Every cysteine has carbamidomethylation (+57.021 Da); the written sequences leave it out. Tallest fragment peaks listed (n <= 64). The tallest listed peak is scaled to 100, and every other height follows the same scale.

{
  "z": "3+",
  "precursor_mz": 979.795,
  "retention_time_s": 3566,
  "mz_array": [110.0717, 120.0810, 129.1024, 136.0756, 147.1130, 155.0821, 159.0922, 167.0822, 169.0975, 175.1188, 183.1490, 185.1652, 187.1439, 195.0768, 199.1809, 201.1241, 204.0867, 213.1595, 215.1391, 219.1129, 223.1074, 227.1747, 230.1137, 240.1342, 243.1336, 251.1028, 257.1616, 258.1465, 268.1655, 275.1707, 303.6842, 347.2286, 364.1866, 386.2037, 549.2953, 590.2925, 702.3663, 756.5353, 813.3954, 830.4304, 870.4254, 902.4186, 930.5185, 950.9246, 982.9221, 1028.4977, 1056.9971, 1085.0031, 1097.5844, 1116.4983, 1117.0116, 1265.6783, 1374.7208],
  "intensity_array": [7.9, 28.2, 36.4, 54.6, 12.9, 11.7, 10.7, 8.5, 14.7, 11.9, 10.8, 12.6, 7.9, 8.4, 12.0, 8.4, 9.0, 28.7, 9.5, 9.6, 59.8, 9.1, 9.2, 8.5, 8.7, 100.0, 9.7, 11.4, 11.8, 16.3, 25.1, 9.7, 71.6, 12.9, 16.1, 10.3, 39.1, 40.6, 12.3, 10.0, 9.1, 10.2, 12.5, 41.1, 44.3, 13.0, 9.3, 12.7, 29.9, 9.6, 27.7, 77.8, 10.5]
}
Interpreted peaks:
m/z 110.07: Imm-H
m/z 120.08: Imm-F
m/z 129.10: y1-H2O
m/z 136.08: Imm-Y
m/z 147.11: y1
m/z 155.08: int. GP
m/z 159.09: Imm-W
m/z 187.14: int. LT-CO
m/z 199.18: int. IL-CO
m/z 215.14: int. LT
m/z 223.11: a2
m/z 227.17: int. IL
m/z 230.11: int. TQ
m/z 251.10: b2
m/z 258.15: y2-NH3
m/z 268.17: int. GPL
m/z 275.17: y2
m/z 364.19: b3
m/z 386.20: y3-H2O
m/z 590.29: y4
m/z 950.92: y15-CH4SO++
m/z 982.92: y15++
m/z 1116.50: y18++
Top candidate: SYILTQGPLPNTCGHFWEM(ox)VWEQK
Estimated confidence: 0.90
PTMs: oxidation on M19
Elemental formula: C134H193N33O38S2
Theoretical neutral mass: 2936.3626 Da
Explained intensity: 54%
Backbone bonds with an ion: 7 of 23
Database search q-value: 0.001
Protein's organism: Homo sapiens
Probably mixed in: QKGDTPASATAPTEAAQIISAAGDTLSVPAPAVQPEESLK (4+), giving b2 257.16, y3 347.23, y6 702.37, b11 1028.50, y10 1097.58, y12 1265.68

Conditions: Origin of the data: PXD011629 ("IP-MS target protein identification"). The sample: material: SDS-PAGE gel band of immunoprecipitate; treatment: immunoprecipitation with monoclonal antibody; extract: antibody pull-down, in-gel digest. For digestion, trypsin was used. Ion dissociation was performed by HCD.